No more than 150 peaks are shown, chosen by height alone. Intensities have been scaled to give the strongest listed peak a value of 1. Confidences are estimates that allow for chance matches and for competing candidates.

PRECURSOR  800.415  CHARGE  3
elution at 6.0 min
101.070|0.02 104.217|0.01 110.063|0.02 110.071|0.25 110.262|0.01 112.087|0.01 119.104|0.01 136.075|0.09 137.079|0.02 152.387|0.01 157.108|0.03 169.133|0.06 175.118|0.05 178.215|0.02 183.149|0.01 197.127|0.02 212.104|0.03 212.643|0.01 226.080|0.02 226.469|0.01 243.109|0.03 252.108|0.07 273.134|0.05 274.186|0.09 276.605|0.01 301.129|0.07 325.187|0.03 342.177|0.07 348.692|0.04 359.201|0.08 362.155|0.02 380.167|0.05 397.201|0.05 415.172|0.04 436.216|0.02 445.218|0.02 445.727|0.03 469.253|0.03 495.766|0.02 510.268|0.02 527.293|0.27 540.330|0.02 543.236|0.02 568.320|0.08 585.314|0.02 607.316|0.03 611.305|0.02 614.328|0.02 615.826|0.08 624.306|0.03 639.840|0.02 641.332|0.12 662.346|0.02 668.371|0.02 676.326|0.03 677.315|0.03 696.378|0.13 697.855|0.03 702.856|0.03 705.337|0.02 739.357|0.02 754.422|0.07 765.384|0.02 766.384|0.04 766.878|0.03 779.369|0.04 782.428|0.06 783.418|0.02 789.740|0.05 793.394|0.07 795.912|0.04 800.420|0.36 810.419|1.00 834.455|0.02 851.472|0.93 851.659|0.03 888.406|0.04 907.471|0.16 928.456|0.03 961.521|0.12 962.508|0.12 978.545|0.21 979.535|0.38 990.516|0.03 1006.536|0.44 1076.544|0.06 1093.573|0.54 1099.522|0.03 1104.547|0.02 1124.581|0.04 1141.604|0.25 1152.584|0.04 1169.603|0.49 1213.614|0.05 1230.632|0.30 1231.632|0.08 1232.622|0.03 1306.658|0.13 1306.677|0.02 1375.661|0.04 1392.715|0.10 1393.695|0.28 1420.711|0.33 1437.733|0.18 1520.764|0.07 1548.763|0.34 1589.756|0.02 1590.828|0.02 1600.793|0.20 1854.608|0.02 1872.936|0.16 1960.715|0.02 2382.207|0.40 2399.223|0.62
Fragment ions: 175.12 -> y1, 359.20 -> y3, 527.29 -> y5, 641.33 -> y6, 754.42 -> y7, 851.47 -> y8, 979.54 -> y9, 1093.57 -> y10, 1230.63 -> y11, 615.83 -> y11++, 1393.70 -> y12, 469.25 -> b5, 568.32 -> b6, 696.38 -> b7, 348.69 -> b7++, 810.42 -> b8, 907.47 -> b9, 1006.54 -> b10, 1169.60 -> b11, 585.31 -> b11++, 1306.66 -> b12, 1420.71 -> b13, 1548.76 -> b14, 1872.94 -> b17, 157.11 -> y1-H2O, 342.18 -> y3-NH3, 510.27 -> y5-NH3, 624.31 -> y6-NH3, 834.46 -> y8-NH3, 961.52 -> y9-H2O, 962.51 -> y9-NH3, 1076.54 -> y10-NH3, 1213.61 -> y11-NH3, 607.32 -> y11-NH3++, 793.39 -> b8-NH3, 397.20 -> b8-NH3++, 445.73 -> b9-NH3++, 1152.58 -> b11-NH3, 766.38 -> b14-NH3++, 928.46 -> b17-NH3++, 1104.55 -> b21-NH3++, 782.43 -> a8, 978.55 -> a10, 1141.60 -> a11, 1392.72 -> a13, 1520.76 -> a14, 800.42 -> p+++, 2399.22 -> p, 169.13 -> int(PV-CO), 197.13 -> int(PV), 212.10 -> int(NP), 243.11 -> int(QN), 252.11 -> int(HN), 273.13 -> int(YH-CO), 301.13 -> int(YH), 325.19 -> int(PLN), 380.17 -> int(HNQ), 415.17 -> int(YHN), 101.07 -> Q immonium, 110.07 -> H immonium, 112.09 -> R-NH3 immonium, 136.08 -> Y immonium, 137.08 -> Y immonium M+1, 1231.63 -> y11 M+1
Candidates, best first:
- RPAGSVQNPVYHNQPLNPAPSR - very high, 99%
Modifications: none
Bond coverage: 15 of 21
Stretches of unproven order: R1-S5, P18-A19, P20-S21

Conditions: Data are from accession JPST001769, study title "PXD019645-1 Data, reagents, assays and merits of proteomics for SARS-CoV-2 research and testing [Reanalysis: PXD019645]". Protease: trypsin. Mass spectrometer used: Orbitrap Fusion Lumos.